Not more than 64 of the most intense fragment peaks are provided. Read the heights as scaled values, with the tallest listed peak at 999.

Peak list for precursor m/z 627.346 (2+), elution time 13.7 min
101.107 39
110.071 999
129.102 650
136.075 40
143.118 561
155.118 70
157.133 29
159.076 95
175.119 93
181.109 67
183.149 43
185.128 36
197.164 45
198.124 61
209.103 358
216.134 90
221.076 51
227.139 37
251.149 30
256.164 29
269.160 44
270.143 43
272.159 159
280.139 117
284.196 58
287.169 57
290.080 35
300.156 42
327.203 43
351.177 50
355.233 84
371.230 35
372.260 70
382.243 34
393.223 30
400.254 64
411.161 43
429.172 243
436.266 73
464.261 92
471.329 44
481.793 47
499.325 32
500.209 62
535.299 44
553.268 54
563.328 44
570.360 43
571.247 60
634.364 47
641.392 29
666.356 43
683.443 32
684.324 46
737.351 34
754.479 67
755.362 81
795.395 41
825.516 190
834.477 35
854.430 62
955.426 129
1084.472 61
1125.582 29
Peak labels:
221.076,y2
429.172,y4
500.209,y5
571.247,y6
684.324,y7
755.362,y8
854.430,y9
1125.582,y12
216.134,b2
287.169,b3
400.254,b4
499.325,b5
570.360,b6
683.443,b7
754.479,b8
825.516,b9
481.793,b10^2+
411.161,y4-18
737.351,y8-18
198.124,b2-18
269.160,b3-18
270.143,b3-17
382.243,b4-18
101.107,a1
372.260,a4
471.329,a5
157.133,internal AL-28
159.076,internal SA
181.109,internal AH-28
185.128,internal AL
209.103,internal AH
256.164,internal ALA
272.159,internal SAL
280.139,internal AAH
284.196,internal ALV
327.203,internal ALAA
351.177,internal AAHA
355.233,internal ALVA
371.230,internal SALV
393.223,internal LAAH
110.071,imm(H)
Proposed sequence: KSALVALAAHASD
Match confidence: 0.99
Modifications: none
Theoretical neutral mass: 1252.6776 Da
Intensity explained: 62%
Bonds covered: 11 of 12
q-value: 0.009
Precursor neutral mass: 1252.677 Da
Termini: one end was not made by the enzyme

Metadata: Peptides were produced with trypsin as the protease. Tandem mass spectra were obtained on Q Exactive.